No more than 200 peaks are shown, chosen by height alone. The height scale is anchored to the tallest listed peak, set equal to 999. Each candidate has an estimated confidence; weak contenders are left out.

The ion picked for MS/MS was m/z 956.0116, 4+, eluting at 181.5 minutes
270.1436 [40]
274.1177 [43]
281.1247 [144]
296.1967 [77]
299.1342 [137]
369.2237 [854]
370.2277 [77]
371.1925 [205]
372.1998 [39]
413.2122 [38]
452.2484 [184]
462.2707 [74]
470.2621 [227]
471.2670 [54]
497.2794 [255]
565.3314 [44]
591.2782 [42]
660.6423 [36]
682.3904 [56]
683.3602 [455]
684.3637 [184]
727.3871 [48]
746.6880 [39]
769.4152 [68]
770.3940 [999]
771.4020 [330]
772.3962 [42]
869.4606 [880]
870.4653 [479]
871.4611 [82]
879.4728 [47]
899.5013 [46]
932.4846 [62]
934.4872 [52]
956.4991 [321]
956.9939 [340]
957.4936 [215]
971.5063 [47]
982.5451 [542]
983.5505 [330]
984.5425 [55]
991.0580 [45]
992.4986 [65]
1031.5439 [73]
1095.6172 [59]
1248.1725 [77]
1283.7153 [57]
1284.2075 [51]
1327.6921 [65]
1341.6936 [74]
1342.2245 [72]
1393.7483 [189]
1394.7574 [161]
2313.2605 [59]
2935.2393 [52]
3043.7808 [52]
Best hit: SSPVVIDASTAIDAPSNLRFLATTPNSLLVSWQPPR - fairly confident
Precursor mass error: +0.4 ppm | Intensity explained: 76% | Protein: Fibronectin (FN1, P02751) | Position in protein: 1983-2018 | Species: Homo sapiens
Ions assigned:
274.1177	int SW
281.1247	int PSN-H2O
296.1967	int PVV
299.1342	int PSN
369.2237	y3+
370.2277	y3+ 13C
371.1925	b4+
372.1998	b4+ 13C
452.2484	b5-H2O+
470.2621	b5+
471.2670	int SNLR
497.2794	y4+
565.3314	b6-H2O+
683.3602	y5+
684.3637	y5+ 13C
769.4152	b8+
770.3940	y6+
771.4020	y6+ 13C
869.4606	y7+
870.4653	y7+ 13C
871.4611	y7+ 13C2
982.5451	y8+
983.5505	y8+ 13C
1095.6172	y9+
1327.6921	b14+
1393.7483	y12+
1394.7574	y12+ 13C

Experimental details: The sample comes from Homo sapiens. Sample conditions: strain: OVCAR433; material: exosomes from cell culture; health: epithelial ovarian cancer; method: Q Exactive LC-MS/MS. The protease used was trypsin. Method used for fragmentation: HCD.